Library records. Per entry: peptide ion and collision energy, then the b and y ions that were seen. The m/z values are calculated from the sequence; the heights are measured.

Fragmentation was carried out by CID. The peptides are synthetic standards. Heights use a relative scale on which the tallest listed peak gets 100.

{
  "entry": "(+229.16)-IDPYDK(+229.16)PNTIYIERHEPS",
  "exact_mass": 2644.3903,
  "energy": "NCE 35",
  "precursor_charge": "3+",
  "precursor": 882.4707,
  "Mz": [343.254,458.281,469.204,595.845,625.305,679.839,701.393,718.397,728.365,751.916,754.348,808.458,833.424,867.432,889.990,906.994,946.532,964.507,1011.053,1030.495,1046.039,1089.104,1094.565,1143.579,1152.079,1157.633,1190.682,1222.155,1244.627,1358.670,1455.723],
  "rel_int": [3,41,2,8,7,1,4,2,1,6,2,8,41,4,4,79,4,3,8,8,1,3,100,7,7,3,1,5,10,2,5],
  "assignment": ["b1","b2","y4","b6++","y5","y11++","b8++","b4","y12++","b9++","y6","b10++","b5","y7","b11++","y13++","b12++","y14++","b13++","y8","y15++","b14++","y16++","y9","y17++","b15++","b6","b16++","y10","y11","y12"]
}

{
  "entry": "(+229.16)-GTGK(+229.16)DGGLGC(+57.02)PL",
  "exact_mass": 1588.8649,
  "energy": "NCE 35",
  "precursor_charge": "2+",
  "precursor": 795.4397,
  "Mz": [229.155,388.239,389.185,445.261,446.207,487.787,516.298,559.291,572.840,601.824,673.334,681.366,729.892,802.519,917.546,974.567,1031.589,1144.673,1145.619,1201.694,1202.640,1303.688,1361.725],
  "rel_int": [2,2,2,6,1,2,7,11,14,15,11,100,7,1,32,2,2,3,1,5,3,1,5],
  "assignment": ["y2","b2","y3","b3","y4","b6++","b7++","y5","b8++","y10++","y7","b10++","b11++","b4","b5","b6","b7","b8","y9","b9","y10","y11","b10"]
}

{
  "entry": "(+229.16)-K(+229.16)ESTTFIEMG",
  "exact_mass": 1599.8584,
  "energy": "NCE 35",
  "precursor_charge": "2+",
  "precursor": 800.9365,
  "Mz": [503.303,576.837,587.428,633.379,697.323,697.900,716.471,763.420,904.550,1005.598,1014.445,1152.667,1265.751,1394.793],
  "rel_int": [5,29,3,33,1,100,2,33,1,2,1,3,3,1],
  "assignment": ["b5++","b6++","b1","b7++","y6","b8++","b2","b9++","b4","b5","y9","b6","b7","b8"]
}

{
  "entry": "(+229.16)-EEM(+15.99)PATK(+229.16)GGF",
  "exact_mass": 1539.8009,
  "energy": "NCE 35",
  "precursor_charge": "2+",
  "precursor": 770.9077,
  "Mz": [359.213,488.255,631.347,635.291,906.525],
  "rel_int": [25,75,25,25,100],
  "assignment": ["b1","b2","b7++","b3","y7"]
}

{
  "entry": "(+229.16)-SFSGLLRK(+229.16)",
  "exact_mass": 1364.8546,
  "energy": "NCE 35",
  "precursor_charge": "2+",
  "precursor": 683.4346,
  "Mz": [317.202,376.276,408.287,451.803,464.271,495.800,525.337,532.377,551.303,608.324,645.461,721.408,758.545,815.566,834.492,902.598,990.593,1049.667],
  "rel_int": [26,100,6,7,21,29,14,12,25,17,14,34,5,31,30,37,72,38],
  "assignment": ["b1","y1","y5++","y6++","b2","b7++","y7++","y2","b3","b4","y3","b5","y4","y5","b6","y6","b7","y7"]
}

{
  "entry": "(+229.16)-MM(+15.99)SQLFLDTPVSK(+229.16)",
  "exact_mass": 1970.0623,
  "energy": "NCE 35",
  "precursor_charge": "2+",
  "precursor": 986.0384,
  "Mz": [361.211,376.276,463.308,508.246,562.376,595.278,659.429,723.337,760.477,836.421,875.504,988.588,1096.573,1135.656,1211.600,1248.740,1312.648,1376.799,1463.831,1508.769,1595.801,1610.866],
  "rel_int": [4,10,17,3,2,2,45,8,100,18,23,4,11,24,55,20,12,3,3,5,4,2],
  "assignment": ["b1","y1","y2","b2","y3","b3","y4","b4","y5","b5","y6","y7","b7","y8","b8","y9","b9","y10","y11","b11","b12","y12"]
}

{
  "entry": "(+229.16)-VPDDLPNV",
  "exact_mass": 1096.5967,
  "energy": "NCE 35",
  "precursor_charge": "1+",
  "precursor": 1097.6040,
  "Mz": [329.182,426.291,442.266,541.318,656.345,769.373,866.482,980.525],
  "rel_int": [21,1,5,24,100,59,2,2],
  "assignment": ["y3","b2","y4","b3","b4","y7","b6","b7"]
}

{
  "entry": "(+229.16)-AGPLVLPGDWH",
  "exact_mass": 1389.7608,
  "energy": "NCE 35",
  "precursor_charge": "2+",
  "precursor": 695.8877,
  "Mz": [301.207,342.156,358.229,412.208,457.183,514.204,568.366,611.257,667.434,724.341,780.518,823.410,877.571,934.592,1033.547,1049.619,1090.568,1235.699],
  "rel_int": [4,23,3,1,5,3,7,71,48,17,100,1,2,3,2,51,3,28],
  "assignment": ["b1","y2","b2","y7++","y3","y4","b4","y5","b5","y6","b6","y7","b7","b8","y9","b9","y10","b10"]
}

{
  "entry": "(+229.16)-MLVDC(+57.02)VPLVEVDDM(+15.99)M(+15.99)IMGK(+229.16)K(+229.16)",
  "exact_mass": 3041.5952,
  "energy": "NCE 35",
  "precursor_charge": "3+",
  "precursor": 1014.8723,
  "Mz": [361.211,376.276,474.295,573.363,688.390,722.392,779.906,790.555,829.440,848.421,921.596,943.495,947.489,1048.564,1157.626,1178.113,1235.627,1256.694,1334.171,1385.737,1443.777,1599.832,1714.859],
  "rel_int": [10,30,20,30,80,20,10,30,20,20,10,20,100,40,10,50,20,30,20,10,30,20,20],
  "assignment": ["b1","y1","b2","b3","b4","y8++","y9++","y3","y10++","b5","y4","y12++","b6","y14++","b8","y16++","y17++","b9","b19++","b10","y8","b12","b13"]
}

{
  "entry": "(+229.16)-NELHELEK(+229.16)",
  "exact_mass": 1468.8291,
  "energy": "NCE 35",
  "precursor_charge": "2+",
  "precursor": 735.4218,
  "Mz": [344.213,376.276,442.756,473.256,505.318,547.788,563.819,586.340,618.402,723.399,747.445,852.441,884.504,965.525,997.588,1094.568,1126.631],
  "rel_int": [19,81,8,100,38,4,19,77,81,31,42,65,88,23,54,58,15],
  "assignment": ["b1","y1","y5++","b2","y2","b7++","y7++","b3","y3","b4","y4","b5","y5","b6","y6","b7","y7"]
}